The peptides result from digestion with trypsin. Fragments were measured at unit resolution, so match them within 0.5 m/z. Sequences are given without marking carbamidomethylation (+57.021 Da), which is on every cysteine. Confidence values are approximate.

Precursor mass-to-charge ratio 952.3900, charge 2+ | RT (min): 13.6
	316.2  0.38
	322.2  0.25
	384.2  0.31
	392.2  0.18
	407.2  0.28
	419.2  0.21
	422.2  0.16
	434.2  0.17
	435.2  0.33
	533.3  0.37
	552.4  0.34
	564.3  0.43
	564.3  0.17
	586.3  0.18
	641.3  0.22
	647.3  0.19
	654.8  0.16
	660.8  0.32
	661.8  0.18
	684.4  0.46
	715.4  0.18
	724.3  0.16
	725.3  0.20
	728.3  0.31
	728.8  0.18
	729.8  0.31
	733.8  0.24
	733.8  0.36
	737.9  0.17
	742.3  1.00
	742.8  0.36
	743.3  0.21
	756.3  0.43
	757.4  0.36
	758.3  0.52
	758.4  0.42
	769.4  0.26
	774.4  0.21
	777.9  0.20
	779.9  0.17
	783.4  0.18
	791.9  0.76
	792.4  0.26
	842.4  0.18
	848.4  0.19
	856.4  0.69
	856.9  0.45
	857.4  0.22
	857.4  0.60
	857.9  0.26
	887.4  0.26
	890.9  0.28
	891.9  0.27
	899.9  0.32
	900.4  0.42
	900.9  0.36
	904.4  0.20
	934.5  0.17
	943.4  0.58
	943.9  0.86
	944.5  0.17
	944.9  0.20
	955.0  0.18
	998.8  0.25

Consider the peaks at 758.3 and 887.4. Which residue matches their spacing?
Spacing 129.1 -> glutamate (E), residue mass 129.0.

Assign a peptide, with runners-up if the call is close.
YMHTPQENFDGYVESS, firm, 99%

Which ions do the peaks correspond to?
* 322.2 = y3
* 641.3 = y6
* 756.3 = y7
* 533.3 = b4
* 758.3 = b6
* 887.4 = b7
* 943.4 = precursor-H2O++

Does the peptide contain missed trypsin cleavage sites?
Zero missed sites.

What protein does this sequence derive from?
Dipeptidyl aminopeptidase B (DAP2, P18962), residues 720 to 735.

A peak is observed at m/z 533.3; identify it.
m/z 533.3 represents b4, namely the first 4 residues (YMHT), charge 1+.